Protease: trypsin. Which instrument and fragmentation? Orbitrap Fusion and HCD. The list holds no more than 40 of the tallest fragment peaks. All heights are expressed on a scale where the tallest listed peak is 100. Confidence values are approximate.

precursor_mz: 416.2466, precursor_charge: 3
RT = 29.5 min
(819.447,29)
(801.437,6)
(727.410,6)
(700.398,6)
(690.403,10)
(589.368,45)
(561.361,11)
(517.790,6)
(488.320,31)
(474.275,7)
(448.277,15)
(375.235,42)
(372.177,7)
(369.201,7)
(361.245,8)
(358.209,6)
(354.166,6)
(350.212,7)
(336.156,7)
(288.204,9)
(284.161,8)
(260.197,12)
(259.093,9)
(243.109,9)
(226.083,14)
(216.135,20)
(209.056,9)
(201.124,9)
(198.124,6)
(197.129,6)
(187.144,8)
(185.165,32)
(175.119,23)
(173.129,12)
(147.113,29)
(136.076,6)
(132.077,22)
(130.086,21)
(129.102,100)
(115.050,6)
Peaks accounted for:
129.102	y(1)-H2O
130.086	y(1)-NH3
147.113	y(1)
185.165	a(2)
260.197	y(2)
354.166	int. EEL-H2O
361.245	y(3)
372.177	int. EEL
448.277	y(4)
474.275	y(8)²⁺
517.790	y(9)²⁺
561.361	y(5)
690.403	y(6)
801.437	y(7)-H2O
819.447	y(7)
Putative peptide: VLSKEELSTIK
Confidence in the match: very strong
Not ruled out: none found
Chemical formula: C55H99N13O19 | Calculated mass: 1245.7180 Da | Mass error: -0.0 ppm | Matched intensity: 47% | Backbone bonds with an ion: 9 of 10 | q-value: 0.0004 | Taxon: Beta vulgaris | Order taken from the database: V1-L2